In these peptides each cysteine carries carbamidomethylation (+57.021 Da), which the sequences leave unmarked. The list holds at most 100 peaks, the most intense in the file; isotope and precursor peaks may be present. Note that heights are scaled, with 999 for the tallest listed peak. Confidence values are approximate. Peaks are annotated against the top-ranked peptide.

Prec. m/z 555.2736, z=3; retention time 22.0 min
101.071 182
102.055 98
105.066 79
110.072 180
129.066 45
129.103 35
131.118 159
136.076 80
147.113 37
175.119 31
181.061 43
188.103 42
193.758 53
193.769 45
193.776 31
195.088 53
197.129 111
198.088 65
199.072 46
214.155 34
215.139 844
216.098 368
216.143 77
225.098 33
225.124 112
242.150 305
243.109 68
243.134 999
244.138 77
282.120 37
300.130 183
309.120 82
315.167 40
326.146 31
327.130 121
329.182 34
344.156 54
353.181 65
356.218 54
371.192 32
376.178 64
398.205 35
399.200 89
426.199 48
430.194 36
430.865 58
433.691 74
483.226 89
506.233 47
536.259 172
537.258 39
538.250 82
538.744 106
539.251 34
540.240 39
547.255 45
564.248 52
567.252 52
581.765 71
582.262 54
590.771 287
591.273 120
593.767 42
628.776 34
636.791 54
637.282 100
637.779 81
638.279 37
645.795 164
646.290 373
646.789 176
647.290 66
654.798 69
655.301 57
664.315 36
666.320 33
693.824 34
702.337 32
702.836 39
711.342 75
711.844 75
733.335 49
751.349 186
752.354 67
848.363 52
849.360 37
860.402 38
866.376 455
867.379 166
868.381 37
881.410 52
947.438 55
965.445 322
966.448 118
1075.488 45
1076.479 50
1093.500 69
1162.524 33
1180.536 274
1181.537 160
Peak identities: 243.109 is y2 +HS; 300.130 is y3 +G; 399.200 is y4 +V; 536.259 is y5 +H; 664.315 is y6 +Q; 751.349 is y7 +S; 376.178 is y7++; 866.376 is y8 +D; 433.691 is y8++; 965.445 is y9 +V; 483.226 is y9++; 1093.500 is y10 +Q; 547.255 is y10++; 1180.536 is y11 +S; 590.771 is y11++; 654.798 is y12++ +Q; 243.134 is b2 +LE; 356.218 is b3 +I; 225.098 is y2-H2O; 282.120 is y3-H2O; 733.335 is y7-H2O; 848.363 is y8-H2O; 947.438 is y9-H2O; 1075.488 is y10-H2O; 1076.479 is y10-NH3; 538.250 is y10-H2O++; 538.744 is y10-NH3++; 1162.524 is y11-H2O; 581.765 is y11-H2O++; 645.795 is y12-H2O++; 646.290 is y12-NH3++; 225.124 is b2-H2O; 702.836 is b13-NH3++; 215.139 is a2; 188.103 is int QS-CO; 195.088 is int GH; 198.088 is int QS-H2O; 214.155 is int IQ-CO; 216.098 is int QS; 242.150 is int IQ; 315.167 is int SQV; 326.146 is int QSQ-H2O; 329.182 is int IQS; 344.156 is int QSQ; 353.181 is int EIQ-H2O; 371.192 is int EIQ; 430.194 is int SQVD; 101.071 is imm Q; 102.055 is imm E; 110.072 is imm H; 216.143 is a2 13C; 244.138 is b2 13C; 537.258 is y5 13C; 539.251 is y10-NH3++ 13C; 582.262 is y11-H2O++ 13C; 591.273 is y11++ 13C; 646.789 is y12-NH3++ 13C; 647.290 is y12-NH3++ 13C2; 655.301 is y12++ 13C; 752.354 is y7 13C; 849.360 is y8-H2O 13C; 867.379 is y8 13C; 868.381 is y8 13C2; 966.448 is y9 13C; 1181.537 is y11 13C
Proposed peptide: LEIQSQVDSQHVGHS 99%
Mass error: +1.7 ppm; Residues whose order the peaks leave open: L1-E2, H14-S15

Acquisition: The sample comes from Homo sapiens. Sample conditions: material: blood plasma. Fragmented using HCD.